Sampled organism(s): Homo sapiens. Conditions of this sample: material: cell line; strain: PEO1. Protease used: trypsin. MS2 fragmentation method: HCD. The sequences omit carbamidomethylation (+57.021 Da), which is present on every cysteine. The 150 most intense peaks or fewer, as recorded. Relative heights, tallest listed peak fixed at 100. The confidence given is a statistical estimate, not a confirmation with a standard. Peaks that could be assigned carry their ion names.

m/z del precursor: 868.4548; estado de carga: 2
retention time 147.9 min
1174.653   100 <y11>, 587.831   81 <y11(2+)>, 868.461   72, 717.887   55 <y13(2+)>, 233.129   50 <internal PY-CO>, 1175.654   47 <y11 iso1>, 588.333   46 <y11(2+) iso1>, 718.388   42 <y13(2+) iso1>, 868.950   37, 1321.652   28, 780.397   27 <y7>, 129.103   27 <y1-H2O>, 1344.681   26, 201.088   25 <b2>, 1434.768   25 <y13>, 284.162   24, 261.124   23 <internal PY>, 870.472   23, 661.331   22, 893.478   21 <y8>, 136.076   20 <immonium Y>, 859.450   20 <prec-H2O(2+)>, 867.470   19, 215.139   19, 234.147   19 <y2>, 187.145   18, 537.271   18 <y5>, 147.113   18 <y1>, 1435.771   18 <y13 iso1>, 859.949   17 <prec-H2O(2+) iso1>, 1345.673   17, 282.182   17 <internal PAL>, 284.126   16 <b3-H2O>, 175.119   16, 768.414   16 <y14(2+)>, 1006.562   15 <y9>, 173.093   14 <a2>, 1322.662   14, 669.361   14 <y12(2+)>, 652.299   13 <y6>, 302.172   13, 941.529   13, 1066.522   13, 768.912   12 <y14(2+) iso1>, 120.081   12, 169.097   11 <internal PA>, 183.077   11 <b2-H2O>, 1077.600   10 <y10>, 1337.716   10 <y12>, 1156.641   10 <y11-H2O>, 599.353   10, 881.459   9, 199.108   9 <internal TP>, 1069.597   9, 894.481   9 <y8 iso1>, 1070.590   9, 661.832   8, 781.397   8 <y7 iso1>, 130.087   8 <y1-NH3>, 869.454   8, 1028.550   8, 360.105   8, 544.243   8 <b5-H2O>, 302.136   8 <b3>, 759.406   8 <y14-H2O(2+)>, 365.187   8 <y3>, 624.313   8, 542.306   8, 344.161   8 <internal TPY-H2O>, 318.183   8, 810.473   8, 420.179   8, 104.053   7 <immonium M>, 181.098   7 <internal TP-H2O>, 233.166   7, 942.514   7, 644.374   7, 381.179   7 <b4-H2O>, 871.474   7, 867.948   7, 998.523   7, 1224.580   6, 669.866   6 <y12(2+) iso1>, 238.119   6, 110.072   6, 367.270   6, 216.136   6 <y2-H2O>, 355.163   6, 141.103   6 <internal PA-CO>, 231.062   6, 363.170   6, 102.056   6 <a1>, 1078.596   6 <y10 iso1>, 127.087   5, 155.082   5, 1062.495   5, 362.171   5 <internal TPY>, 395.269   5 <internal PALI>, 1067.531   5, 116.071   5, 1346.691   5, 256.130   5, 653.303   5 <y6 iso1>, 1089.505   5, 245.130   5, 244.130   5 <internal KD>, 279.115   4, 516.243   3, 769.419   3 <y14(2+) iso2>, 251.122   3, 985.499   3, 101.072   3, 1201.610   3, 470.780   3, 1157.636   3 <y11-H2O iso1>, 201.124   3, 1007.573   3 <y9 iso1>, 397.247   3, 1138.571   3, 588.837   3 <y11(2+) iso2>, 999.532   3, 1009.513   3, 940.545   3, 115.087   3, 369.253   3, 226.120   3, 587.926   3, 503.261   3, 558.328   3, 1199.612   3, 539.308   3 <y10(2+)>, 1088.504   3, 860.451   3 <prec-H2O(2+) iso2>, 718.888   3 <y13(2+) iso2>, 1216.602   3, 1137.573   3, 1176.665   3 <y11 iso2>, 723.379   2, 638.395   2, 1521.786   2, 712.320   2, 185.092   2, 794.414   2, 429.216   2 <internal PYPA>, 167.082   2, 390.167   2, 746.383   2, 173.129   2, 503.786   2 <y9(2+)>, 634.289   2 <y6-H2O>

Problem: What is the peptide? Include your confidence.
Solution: EATPYPALIKDTAMSK, 99%